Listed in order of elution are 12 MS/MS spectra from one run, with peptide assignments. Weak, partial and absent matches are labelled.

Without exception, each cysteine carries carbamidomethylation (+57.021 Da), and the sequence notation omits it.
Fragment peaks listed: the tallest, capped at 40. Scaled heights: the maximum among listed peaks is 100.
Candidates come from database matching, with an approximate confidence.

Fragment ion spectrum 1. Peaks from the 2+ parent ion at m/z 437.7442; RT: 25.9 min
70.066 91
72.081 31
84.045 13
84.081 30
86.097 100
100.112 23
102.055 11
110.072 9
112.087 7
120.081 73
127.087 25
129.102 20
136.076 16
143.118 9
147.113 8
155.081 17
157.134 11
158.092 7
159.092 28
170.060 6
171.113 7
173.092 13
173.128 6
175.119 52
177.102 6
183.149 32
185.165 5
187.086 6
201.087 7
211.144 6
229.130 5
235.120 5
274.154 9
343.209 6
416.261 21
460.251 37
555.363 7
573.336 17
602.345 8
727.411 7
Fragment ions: 175.119 = y1+, 460.251 = y4+, 573.336 = y5+, 727.411 = y7+, 158.092 = y1-NH3+, 187.086 = b2-H2O+, 177.102 = a2+, 274.154 = a3+, 127.087 = internal-GP-CO, 143.118 = internal-AV-CO, 155.081 = internal-GP, 171.113 = internal-AV, 183.149 = internal-PI-CO, 211.144 = internal-PI, 70.066 = imm(P), 72.081 = imm(V), 86.097 = imm(L/I), 112.087 = imm(R-NH3), 120.081 = imm(F)
Call: FGPIAVDR [70%]
Measured neutral mass: 873.474 Da

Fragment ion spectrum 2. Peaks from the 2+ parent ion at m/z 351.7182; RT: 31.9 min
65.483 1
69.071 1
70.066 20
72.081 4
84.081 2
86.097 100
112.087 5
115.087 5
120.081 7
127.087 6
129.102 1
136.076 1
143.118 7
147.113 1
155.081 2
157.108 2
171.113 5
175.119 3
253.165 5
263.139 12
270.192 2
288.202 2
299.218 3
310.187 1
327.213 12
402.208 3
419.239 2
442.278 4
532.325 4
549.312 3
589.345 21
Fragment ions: no ion series assigned
Call: none found
Measured neutral mass: 701.422 Da

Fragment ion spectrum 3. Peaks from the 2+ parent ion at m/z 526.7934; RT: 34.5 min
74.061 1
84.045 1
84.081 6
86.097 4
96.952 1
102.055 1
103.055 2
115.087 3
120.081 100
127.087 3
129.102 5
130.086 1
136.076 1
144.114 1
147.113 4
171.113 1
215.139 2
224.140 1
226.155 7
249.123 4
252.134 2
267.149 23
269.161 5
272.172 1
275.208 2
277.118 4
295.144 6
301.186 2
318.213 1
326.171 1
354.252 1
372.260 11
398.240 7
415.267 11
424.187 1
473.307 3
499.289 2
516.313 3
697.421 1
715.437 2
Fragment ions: no ion series assigned
Call: unknown
Measured neutral mass: 1051.572 Da

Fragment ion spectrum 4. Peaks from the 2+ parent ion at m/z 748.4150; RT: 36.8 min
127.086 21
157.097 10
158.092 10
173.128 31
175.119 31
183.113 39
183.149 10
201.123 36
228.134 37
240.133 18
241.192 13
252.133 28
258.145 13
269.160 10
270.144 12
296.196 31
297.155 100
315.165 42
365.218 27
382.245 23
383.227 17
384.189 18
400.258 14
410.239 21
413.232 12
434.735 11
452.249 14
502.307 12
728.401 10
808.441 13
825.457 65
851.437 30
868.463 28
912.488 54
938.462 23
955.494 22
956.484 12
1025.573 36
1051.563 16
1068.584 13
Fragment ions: no ion series assigned
Call: no confident match
Measured neutral mass: 1494.815 Da

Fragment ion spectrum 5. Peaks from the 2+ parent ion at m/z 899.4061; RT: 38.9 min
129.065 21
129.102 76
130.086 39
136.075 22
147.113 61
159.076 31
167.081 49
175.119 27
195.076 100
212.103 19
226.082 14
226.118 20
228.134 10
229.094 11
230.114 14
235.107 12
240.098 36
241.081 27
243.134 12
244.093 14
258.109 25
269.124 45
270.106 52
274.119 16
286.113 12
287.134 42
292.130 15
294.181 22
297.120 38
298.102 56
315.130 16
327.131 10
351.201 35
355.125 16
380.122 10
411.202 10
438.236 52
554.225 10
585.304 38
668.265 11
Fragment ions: no ion series assigned
Call: no reliable match
Measured neutral mass: 1796.798 Da

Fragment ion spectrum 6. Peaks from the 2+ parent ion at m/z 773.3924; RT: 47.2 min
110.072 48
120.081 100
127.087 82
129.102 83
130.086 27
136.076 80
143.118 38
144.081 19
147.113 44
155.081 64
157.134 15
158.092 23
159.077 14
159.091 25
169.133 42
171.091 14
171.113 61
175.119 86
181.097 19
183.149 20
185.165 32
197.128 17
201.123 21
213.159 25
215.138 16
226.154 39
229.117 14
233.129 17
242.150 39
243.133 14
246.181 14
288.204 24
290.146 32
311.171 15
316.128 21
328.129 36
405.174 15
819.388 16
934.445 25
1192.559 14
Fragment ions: 175.119 = y1+, 290.146 = y2+, 405.174 = y3+, 819.388 = y7+, 171.113 = b2+, 242.150 = b3+, 158.092 = y1-NH3+, 143.118 = a2+
Call: AVALSAVDLVSDDDR [70%]
Measured neutral mass: 1544.770 Da

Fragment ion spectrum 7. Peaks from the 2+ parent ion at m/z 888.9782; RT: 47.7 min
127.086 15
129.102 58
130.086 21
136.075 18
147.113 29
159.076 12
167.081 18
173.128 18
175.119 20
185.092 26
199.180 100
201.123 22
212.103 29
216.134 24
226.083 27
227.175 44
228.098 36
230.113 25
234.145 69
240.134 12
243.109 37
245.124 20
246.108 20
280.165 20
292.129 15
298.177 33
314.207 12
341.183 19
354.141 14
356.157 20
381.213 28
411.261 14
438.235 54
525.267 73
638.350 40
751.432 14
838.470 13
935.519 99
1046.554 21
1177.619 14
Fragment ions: no ion series assigned
Call: no confident match
Measured neutral mass: 1775.942 Da

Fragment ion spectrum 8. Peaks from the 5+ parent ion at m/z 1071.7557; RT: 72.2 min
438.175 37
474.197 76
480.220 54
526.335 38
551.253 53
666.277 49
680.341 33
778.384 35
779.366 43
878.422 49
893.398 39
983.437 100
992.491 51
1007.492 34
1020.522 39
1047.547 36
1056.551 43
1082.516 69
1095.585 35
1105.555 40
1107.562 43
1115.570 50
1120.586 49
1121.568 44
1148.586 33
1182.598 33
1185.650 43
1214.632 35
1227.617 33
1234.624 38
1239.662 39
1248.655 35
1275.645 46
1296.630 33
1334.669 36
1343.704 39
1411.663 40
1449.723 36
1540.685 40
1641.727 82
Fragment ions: no ion series assigned
Call: no confident match
Measured neutral mass: 5353.742 Da

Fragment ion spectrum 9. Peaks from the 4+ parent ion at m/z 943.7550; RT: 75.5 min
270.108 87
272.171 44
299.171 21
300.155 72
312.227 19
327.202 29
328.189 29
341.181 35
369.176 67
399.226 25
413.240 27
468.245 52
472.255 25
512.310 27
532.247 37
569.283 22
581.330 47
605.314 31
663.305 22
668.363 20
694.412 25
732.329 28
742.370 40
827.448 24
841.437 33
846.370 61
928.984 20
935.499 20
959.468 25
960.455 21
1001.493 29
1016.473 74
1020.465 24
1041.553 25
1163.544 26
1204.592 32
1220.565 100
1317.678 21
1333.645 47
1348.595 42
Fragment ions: no ion series assigned
Call: no reliable match
Measured neutral mass: 3770.991 Da

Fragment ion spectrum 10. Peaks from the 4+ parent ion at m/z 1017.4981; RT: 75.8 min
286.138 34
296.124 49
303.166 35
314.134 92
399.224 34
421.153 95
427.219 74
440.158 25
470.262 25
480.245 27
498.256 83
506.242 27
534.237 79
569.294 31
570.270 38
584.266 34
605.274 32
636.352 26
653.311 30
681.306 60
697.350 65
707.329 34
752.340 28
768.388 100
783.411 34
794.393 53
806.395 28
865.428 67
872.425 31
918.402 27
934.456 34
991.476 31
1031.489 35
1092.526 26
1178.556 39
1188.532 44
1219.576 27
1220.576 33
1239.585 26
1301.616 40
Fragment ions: 303.166 = y3+, 872.425 = y9+, 584.266 = b6+, 697.350 = b7+, 768.388 = b8+, 1188.532 = b11+, 1301.616 = b12+, 286.138 = y3-NH3+, 399.224 = y4-NH3+, 296.124 = internal-PSE-H2O, 314.134 = internal-PSE, 421.153 = internal-PCY, 427.219 = internal-PSEI, 498.256 = internal-PSEIA, 534.237 = internal-PCYL, 570.270 = internal-PNGGMI, 681.306 = internal-PCYLF, 794.393 = internal-PCYLFL
Call: AAQPSEIAPCYLFLASLQDSSYFTGQVLHPNGGMIVNA [60%]
Measured neutral mass: 4065.963 Da

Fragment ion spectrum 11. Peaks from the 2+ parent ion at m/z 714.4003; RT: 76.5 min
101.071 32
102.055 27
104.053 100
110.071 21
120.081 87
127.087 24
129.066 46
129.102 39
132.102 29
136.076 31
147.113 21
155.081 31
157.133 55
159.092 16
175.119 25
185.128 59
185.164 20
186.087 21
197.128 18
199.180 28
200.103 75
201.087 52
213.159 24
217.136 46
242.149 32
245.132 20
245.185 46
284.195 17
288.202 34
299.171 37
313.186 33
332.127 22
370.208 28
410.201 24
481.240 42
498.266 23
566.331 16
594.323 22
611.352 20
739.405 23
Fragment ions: 132.102 = y1+, 245.185 = y2+, 129.066 = b2+, 200.103 = b3+, 313.186 = b4+, 498.266 = b6+, 611.352 = b7+, 739.405 = b8+, 410.201 = b5-NH3+, 481.240 = b6-NH3+, 594.323 = b7-NH3+, 101.071 = a2+, 299.171 = internal-ALN, 332.127 = internal-AEM, 370.208 = internal-AALN, 102.055 = imm(E), 104.053 = imm(M)
Call: GAALNAIQIAEMLL [98%]
Matched intensity: 46%; Backbone bonds with an ion: 8 of 13; Measured neutral mass: 1426.786 Da

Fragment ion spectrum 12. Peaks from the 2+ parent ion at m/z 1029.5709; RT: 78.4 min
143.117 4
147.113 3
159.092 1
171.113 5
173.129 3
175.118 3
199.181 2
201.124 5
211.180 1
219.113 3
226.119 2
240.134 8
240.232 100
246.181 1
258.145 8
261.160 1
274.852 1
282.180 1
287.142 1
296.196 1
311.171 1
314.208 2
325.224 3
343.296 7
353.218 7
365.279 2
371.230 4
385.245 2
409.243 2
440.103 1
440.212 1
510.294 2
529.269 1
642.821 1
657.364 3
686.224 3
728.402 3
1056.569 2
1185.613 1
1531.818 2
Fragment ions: no ion series assigned
Call: not identified
Measured neutral mass: 2057.127 Da

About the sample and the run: Cleaved with trypsin. The peptide ions were fragmented by HCD.